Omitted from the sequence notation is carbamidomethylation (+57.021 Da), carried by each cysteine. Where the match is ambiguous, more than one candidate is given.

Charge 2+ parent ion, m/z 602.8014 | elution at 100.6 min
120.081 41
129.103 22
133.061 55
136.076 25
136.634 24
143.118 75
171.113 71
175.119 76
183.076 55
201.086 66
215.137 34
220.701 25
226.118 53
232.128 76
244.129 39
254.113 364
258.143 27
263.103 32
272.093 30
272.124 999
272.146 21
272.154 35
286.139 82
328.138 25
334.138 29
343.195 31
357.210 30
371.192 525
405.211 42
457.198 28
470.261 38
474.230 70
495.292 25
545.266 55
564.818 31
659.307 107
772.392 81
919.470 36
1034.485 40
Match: VADFINAPSDR, 99%
Calculated monoisotopic mass: 1203.5884 Da; Error: -0.1 ppm; Intensity explained: 23%; Backbone bonds with an ion: 7 of 10; Species: Physcomitrium patens
Interpreted peaks:
immonium F 120.081
a2 143.118
b2 171.113
y1 175.119
a3 258.143
b3 286.139
internal-ADF 334.138
y4-NH3 457.198
y4 474.230
y5 545.266
y6 659.307
y7 772.392
y8 919.470
y9 1034.485

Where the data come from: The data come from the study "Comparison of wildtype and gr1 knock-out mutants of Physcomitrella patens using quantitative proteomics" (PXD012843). Origin (species): Physcomitrium patens. The enzyme used for digestion was trypsin. Spectra from Q Exactive, fragmentation method HCD.